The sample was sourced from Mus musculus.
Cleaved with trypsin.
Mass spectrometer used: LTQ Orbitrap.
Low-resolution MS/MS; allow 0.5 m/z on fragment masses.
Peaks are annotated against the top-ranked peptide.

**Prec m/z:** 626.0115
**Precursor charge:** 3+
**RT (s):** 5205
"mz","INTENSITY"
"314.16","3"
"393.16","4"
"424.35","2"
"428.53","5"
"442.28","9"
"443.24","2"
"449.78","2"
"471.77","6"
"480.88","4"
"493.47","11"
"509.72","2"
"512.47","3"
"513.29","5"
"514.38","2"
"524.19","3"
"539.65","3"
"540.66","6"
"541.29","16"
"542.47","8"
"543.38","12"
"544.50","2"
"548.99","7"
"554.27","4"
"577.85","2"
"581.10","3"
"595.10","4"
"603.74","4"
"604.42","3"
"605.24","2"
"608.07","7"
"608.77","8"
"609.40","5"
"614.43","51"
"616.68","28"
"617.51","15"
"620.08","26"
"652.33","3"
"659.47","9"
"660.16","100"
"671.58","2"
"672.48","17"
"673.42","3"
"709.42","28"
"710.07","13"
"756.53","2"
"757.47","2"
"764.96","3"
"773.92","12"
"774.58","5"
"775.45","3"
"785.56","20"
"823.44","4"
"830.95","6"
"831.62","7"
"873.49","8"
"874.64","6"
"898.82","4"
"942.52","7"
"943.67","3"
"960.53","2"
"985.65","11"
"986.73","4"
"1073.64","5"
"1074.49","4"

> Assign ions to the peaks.
y4 (543.38); y5 (672.48); y6 (785.56); y8 (985.65); y8 2+ (493.47); y10 2+ (616.68); y11 2+ (660.16); y12 2+ (709.42); y13 2+ (773.92); b4-NH3 (442.28); b5-NH3 (541.29); b8-H2O (873.49); precursor-H2O 3+ (620.08); b4-NH3 isotope (443.24); y4 isotope (544.50); y5 isotope (673.42); y8 isotope (986.73)

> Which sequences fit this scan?
QSDQVSFVSLIEDLK[+6.0201]R[+6.0201]
P(correct): 0.99

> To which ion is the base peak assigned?
The peak at m/z 660.16 belongs to y11 2+, i.e. the last 11 residues (SFVSLIEDLKR), charge 2+.

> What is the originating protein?
Kinectin (Ktn1, Q61595), residues 789 to 804.

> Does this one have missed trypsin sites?
Missed sites: 0.